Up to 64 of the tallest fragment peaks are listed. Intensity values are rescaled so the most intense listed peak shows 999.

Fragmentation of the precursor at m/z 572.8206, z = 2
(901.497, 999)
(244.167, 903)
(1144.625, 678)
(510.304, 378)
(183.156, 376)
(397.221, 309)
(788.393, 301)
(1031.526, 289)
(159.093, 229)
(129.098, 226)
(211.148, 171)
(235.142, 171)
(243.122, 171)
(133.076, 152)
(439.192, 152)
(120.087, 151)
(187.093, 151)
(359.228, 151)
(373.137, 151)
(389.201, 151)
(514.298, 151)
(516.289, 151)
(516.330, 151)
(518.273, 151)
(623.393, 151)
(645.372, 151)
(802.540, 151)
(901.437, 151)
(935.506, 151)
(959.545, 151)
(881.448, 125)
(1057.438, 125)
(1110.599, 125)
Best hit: IPLWLYDPK (fairly high, 90%)
Modifications: none
Molecular formula: C58H85N11O13
Precursor mass error: -5.4 ppm
Share of listed intensity explained: 37%
Bond coverage: 5 of 8
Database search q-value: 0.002
Source protein: Sodium / potassium ATPase beta chain (T265_05042, A0A074ZLX3)
Residues: 21-29
Species: Opisthorchis viverrini
Assignments:
(901.497, 999) = b7+
(244.167, 903) = y2+
(1144.625, 678) = ?
(510.304, 378) = b4+
(183.156, 376) = ?
(397.221, 309) = ?
(788.393, 301) = ?
(1031.526, 289) = ?
(159.093, 229) = Imm-W
(129.098, 226) = ?
(211.148, 171) = b2+
(235.142, 171) = ?
(243.122, 171) = ?
(133.076, 152) = ?
(439.192, 152) = ?
(120.087, 151) = ?
(187.093, 151) = ?
(359.228, 151) = ?
(373.137, 151) = ?
(389.201, 151) = ?
(514.298, 151) = ?
(516.289, 151) = y8++
(516.330, 151) = ?
(518.273, 151) = ?
(623.393, 151) = b5+
(645.372, 151) = ?
(802.540, 151) = ?
(901.437, 151) = ?
(935.506, 151) = ?
(959.545, 151) = ?
(881.448, 125) = ?
(1057.438, 125) = ?
(1110.599, 125) = ?

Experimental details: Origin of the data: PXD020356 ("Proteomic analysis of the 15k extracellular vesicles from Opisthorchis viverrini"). Origin (species): Opisthorchis viverrini. The protease here was trypsin. The experiment used TripleTOF 6600 as its mass spectrometer.